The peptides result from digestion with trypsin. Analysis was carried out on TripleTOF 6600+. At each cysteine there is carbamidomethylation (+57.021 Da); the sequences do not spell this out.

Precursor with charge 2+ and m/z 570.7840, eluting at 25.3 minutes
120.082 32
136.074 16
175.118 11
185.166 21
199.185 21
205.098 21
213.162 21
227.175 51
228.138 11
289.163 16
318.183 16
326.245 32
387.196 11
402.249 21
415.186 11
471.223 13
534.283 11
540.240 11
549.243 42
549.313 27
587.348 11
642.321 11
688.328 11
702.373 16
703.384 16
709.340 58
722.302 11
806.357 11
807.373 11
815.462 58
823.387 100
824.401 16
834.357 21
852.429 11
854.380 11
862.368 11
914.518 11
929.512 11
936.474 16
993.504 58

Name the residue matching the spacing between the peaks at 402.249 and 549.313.
Peak-to-peak difference 147.064; matches phenylalanine (F), residue mass 147.068.

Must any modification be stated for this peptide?
Negative.

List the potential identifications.
FGINCFINR
Confidence: 99%

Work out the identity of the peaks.
y1 +R: 175.118
y2 +N: 289.163
y3 +I: 402.249
y4 +F: 549.313
y5 +C: 709.340
y6 +N: 823.387
y7 +I: 936.474
y8 +G: 993.504
b2 +FG: 205.098
b3 +I: 318.183
y6-NH3: 806.357
b6-NH3: 722.302
immonium F: 120.082

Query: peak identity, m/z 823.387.
m/z 823.387 is assigned as y6, that is, the last 6 residues (NCFINR), charge 1+.

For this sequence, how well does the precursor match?
Taking 570.7846 as the calculated m/z, the error equals -1.0 ppm.